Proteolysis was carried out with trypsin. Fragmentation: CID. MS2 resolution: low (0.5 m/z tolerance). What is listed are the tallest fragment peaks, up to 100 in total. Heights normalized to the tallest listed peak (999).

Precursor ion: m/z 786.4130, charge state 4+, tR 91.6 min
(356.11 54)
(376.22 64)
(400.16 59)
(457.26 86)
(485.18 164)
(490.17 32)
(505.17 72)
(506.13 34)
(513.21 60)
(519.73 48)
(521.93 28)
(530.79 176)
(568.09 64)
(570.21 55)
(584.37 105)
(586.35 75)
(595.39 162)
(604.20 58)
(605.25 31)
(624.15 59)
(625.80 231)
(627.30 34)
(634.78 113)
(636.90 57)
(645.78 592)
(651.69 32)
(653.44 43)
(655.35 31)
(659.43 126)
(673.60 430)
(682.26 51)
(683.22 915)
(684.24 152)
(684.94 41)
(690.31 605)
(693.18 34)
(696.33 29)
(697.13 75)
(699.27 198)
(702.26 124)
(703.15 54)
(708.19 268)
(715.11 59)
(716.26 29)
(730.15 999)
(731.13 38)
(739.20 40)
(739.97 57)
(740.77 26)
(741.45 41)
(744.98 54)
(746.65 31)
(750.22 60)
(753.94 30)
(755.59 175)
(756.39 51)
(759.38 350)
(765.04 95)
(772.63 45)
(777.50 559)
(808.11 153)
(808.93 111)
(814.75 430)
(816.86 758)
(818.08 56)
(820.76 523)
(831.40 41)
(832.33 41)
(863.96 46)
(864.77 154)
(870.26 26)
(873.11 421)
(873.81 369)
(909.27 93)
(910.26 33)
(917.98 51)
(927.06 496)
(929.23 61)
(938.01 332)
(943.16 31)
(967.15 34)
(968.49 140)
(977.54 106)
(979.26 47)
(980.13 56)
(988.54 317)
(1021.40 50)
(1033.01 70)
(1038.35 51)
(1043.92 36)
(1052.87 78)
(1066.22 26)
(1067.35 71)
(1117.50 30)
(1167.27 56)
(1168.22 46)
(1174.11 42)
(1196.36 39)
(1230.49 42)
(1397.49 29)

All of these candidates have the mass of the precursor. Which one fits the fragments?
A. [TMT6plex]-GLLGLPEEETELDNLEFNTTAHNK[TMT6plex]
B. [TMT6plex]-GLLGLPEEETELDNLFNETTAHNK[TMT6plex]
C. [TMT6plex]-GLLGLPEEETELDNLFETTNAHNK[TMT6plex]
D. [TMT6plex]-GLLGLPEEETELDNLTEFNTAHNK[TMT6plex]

Option D, [TMT6plex]-GLLGLPEEETELDNLTEFNTAHNK[TMT6plex]. The b and y ions that match come to 26 for A, 26 for B, 27 for C and 29 for D.

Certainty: 0.99
Peak assignments: b5 = 683.22, y12^2 = 816.86, y9^2 = 645.78, y19^3 = 820.76, b15^2 = 927.06, y13^2 = 873.81, y11^2 = 759.38, y14^2 = 938.01, y15^2 = 988.54, y14^3 = 625.80, y7^2 = 530.79, a3 = 485.18, y8^2 = 595.39, y13-H2O^2 or y13-NH3^2 = 864.77, y12-H2O^2 = 808.11, b5 iso1 = 684.24, b16-H2O^2 = 968.49, y15^3 = 659.43, y10^2 or y16^3 = 702.26, b10^2 = 634.78, b16^2 = 977.54, b9^2 = 584.37, y22-H2O^3 or b7 = 909.27, y6^2 = 457.26, y1 = 376.22, y3 = 627.30, y17^2 = 1117.50